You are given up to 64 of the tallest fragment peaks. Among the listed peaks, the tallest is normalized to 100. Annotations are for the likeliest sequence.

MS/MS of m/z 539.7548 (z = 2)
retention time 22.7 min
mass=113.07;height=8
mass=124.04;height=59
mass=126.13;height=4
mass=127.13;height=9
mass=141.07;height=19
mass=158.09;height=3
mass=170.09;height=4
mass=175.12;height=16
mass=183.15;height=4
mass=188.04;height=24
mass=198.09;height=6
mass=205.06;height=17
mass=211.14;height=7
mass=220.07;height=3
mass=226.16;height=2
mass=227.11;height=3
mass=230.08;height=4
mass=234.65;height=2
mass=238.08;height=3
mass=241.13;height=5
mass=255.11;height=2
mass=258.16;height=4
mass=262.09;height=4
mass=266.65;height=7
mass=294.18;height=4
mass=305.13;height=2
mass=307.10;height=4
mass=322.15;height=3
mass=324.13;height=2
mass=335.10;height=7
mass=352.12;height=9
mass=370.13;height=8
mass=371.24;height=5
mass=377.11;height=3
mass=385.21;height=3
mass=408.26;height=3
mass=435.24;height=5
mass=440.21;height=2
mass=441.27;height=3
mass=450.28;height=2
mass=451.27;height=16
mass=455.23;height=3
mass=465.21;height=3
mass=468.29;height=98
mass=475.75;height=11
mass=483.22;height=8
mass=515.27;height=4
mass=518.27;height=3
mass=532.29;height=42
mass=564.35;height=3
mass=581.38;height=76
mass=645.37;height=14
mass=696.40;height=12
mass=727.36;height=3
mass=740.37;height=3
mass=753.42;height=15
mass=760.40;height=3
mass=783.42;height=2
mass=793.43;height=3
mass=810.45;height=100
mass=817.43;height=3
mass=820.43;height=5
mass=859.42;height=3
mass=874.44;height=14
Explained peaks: 175.12 = y1 +R | 322.15 = y2 +M[+15.9949] | 435.24 = y3 +L | 532.29 = y4 +P | 645.37 = y5 +L | 760.40 = y6 +D | 817.43 = y7 +G | 874.44 = y8 +G | 205.06 = b2 +GM[+15.9949] | 262.09 = b3 +G | 158.09 = y1-NH3 | 258.16 = y2-CH4SO | 305.13 = y2-NH3 | 371.24 = y3-CH4SO | 468.29 = y4-CH4SO | 515.27 = y4-NH3 | 581.38 = y5-CH4SO | 696.40 = y6-CH4SO | 753.42 = y7-CH4SO | 810.45 = y8-CH4SO | 141.07 = b2-CH4SO | 198.09 = b3-CH4SO | 255.11 = b4-CH4SO | 370.13 = b5-CH4SO | 483.22 = b6-CH4SO
Top hit: GM[+15.9949]GGDLPLM[+15.9949]R
How sure: 99%
Mods: oxidation on M2 and oxidation on M9
Chemical formula: C43H75N13O15S2
Monoisotopic mass: 1077.4947 Da
Precursor mass error: +0.3 ppm
Share of listed intensity explained: 66%
Cleavages seen: 8 of 9
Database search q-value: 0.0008
Protein match: Amidohydrolase family protein (KCV87_20860, A0AA45L359)
Residues: 74-83
Taxon: Actinosynnema pretiosum

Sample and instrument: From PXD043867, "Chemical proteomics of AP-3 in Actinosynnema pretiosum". The sample was sourced from Actinosynnema pretiosum. Sample details: strain: ATCC 31280; material: mycelium cell lysate; genotype: wild type; extract: photoaffinity probe pull-down, streptavidin enrichment; tmt mix: dead-YNE control probe (126) and QG-YNE AP-3 probe (127). Proteins were subjected to digestion with trypsin. Recorded with HCD fragmentation (instrument: Orbitrap Fusion Lumos).